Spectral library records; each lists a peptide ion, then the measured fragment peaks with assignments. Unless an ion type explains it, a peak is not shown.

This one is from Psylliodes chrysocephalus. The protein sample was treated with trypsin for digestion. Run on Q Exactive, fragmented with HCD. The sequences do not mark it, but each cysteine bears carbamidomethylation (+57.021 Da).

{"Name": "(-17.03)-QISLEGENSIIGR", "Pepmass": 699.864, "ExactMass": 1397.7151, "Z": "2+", "mzs": [845.448, 232.141, 974.491, 345.224, 659.384, 173.129, 312.155, 201.124, 407.229, 425.240, 397.245, 243.133, 330.166, 175.119, 545.342, 458.307, 215.139, 197.129, 788.434, 554.280, 956.479, 294.145], "intensities": [100, 61, 47, 36, 27, 26, 23, 23, 21, 20, 19, 16, 13, 13, 12, 11, 10, 9, 9, 9, 9, 8], "ion": ["y8", "y2", "y9", "y3", "y6", "int(IS-CO)", "b3", "int(IS)", "b4-H2O", "b4", "a4", "int(LE)", "int(SLE)", "y1", "y5", "y4", "int(LE-CO)", "a2", "y7", "b5", "y9-H2O", "b3-H2O"]}
How sure: 99%

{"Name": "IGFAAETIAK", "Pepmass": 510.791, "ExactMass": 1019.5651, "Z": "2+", "mzs": [86.097, 120.081, 129.102, 907.488, 703.400, 632.362, 171.113, 147.113, 143.118, 850.471, 219.112, 318.181, 84.081, 218.150, 191.118, 432.279, 425.733, 130.086, 215.138], "intensities": [100, 55, 23, 22, 18, 16, 16, 9, 8, 7, 7, 6, 6, 6, 5, 4, 4, 4, 4], "ion": ["immonium L/I", "immonium F", "y1-H2O", "y9", "y7", "y6", "b2", "y1", "a2", "y8", "int(FA)", "b3", "immonium K-NH3", "y2", "int(FA-CO)", "y4", "y8^2", "y1-NH3", "int(TI)"]}
How sure: 99%

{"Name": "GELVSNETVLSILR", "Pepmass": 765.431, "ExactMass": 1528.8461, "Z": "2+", "mzs": [1131.637, 300.155, 187.071, 801.521, 1044.605, 601.403, 488.318, 1230.706, 930.563, 175.119, 272.160, 700.475, 371.230, 399.225, 288.202, 159.077, 1114.612, 401.289], "intensities": [100, 81, 36, 27, 24, 21, 20, 19, 18, 13, 12, 11, 9, 9, 9, 7, 6, 6], "ion": ["y10", "b3", "b2", "y7", "y9", "y5", "y4", "y11", "y8", "y1", "a3", "y6", "a4", "b4", "y2", "a2", "y10-NH3", "y3"]}
How sure: 99%